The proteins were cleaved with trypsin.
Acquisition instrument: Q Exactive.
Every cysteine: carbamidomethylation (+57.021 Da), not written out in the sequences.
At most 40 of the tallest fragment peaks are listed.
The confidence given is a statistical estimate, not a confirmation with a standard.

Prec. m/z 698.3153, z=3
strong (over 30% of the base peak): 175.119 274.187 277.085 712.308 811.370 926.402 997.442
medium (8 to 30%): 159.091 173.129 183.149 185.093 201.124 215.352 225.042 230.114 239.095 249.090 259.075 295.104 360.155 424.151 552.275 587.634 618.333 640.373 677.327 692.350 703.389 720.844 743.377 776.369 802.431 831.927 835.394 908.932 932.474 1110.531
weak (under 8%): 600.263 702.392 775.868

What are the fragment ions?
y1 175.119, y2 274.187, y4 552.275, y5 712.308, y6 811.370, y7 926.402, y8 997.442, y9 1110.531, y11^2 677.327, y12^2 720.844, y14^2 835.394, y15^2 908.932, b2 277.085, b3 424.151, y13-18^2 775.868, b2-18 259.075, b3-64 360.155, a2 249.090, int TQ 230.114, y13-18^2 13C 776.369

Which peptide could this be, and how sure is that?
M[+15.9949]EFTQSDKLADVCYDVR (0.99)

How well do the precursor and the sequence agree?
The error is 0.0 ppm, given a calculated m/z of 698.3153.

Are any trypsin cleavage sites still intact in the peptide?
The peptide has 1, after K8.